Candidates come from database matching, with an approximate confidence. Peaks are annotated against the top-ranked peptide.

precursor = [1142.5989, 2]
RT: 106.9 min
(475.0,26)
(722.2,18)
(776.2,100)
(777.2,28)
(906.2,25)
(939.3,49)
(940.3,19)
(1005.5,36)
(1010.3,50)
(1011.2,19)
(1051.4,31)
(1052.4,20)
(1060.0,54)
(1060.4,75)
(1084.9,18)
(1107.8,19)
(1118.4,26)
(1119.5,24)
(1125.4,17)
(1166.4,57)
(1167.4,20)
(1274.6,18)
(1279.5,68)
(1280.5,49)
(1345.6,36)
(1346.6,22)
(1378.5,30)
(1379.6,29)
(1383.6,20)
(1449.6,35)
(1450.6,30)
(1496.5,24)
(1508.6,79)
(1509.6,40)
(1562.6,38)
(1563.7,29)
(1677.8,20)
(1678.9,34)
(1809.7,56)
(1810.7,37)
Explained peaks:
b7 722.2
y6 776.2
y6 isotope 777.2
b9 906.2
y7 939.3
y7 isotope 940.3
b10 1005.5
y8 1052.4
b11 1118.4
y9 1166.4
y9 isotope 1167.4
y10 1279.5
y10 isotope 1280.5
b13 1345.6
b13 isotope 1346.6
y11 1378.5
y11 isotope 1379.6
y12 1449.6
y12 isotope 1450.6
b14 1508.6
b14 isotope 1509.6
y13 1562.6
y13 isotope 1563.7
y14 1677.8
ID: HGIEGIDLAVINLYPFEEVR (0.90)
Theoretical neutral mass: 2283.1899 Da | Precursor mass error: -2.9 ppm | Intensity explained: 63% | Cleavages seen: 9 of 19 | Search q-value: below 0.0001

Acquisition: Sample organism: Rhizobium cf. leguminosarum. Protease for the digest: trypsin. Instrument = LTQ Orbitrap Elite; fragmentation = CID. Fragment tolerance: 0.5 m/z.